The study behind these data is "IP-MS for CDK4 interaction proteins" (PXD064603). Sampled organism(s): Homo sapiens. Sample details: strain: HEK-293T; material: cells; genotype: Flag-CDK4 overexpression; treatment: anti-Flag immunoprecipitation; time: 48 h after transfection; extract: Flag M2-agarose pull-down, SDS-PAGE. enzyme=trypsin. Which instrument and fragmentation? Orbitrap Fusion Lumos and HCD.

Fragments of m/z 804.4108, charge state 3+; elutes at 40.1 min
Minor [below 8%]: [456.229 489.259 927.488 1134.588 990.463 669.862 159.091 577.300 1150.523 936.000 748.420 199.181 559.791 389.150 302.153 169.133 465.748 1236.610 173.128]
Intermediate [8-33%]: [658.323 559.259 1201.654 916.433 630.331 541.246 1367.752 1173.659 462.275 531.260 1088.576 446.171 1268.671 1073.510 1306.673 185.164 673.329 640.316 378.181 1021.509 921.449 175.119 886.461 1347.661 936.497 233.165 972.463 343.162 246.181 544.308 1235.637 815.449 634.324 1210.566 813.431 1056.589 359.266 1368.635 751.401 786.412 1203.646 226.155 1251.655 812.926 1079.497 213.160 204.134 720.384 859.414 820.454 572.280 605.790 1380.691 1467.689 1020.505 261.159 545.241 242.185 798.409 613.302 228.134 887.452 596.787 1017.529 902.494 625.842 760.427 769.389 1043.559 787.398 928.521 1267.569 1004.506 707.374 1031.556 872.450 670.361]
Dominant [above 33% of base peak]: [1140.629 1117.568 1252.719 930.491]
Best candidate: RTELFIAAEGIHTGQFVYC(+71.04)GK [probable, 90%]
Calculated mass: 2410.2104 Da
Intensity explained: 27%
Backbone bonds with an ion: 11 of 20
Protein's organism: Homo sapiens
Order not shown by the fragments: R1-I6, A7-E9, G14-Q15, G20-K21
Explained peaks:
| m/z | ion |
|---|---|
| 204.134 | y2 |
| 378.181 | y3 |
| 541.246 | y4 |
| 640.316 | y5 |
| 972.463 | y8 |
| 1073.510 | y9 |
| 1210.566 | y10 |
| 605.790 | y10 2+ |
| 1380.691 | y12 |
| 760.427 | b6 |
| 1031.556 | b9 |
| 1088.576 | b10 |
| 1201.654 | b11 |
| 669.862 | b12 2+ |
| 720.384 | b13 2+ |
| 812.926 | b15 2+ |
| 886.461 | b16 2+ |
| 936.000 | b17 2+ |
| 1017.529 | b18 2+ |
| 596.787 | y10-H2O 2+ |
| 1004.506 | y18-NH3 2+ |
| 630.331 | b5-NH3 |
| 927.488 | b17-NH3 2+ |
| 1173.659 | a11 |
| 798.409 | p-H2O 3+ |
| 670.361 | b12 2+ isotope |
| 813.431 | b15 2+ isotope |
| 936.497 | b17 2+ isotope |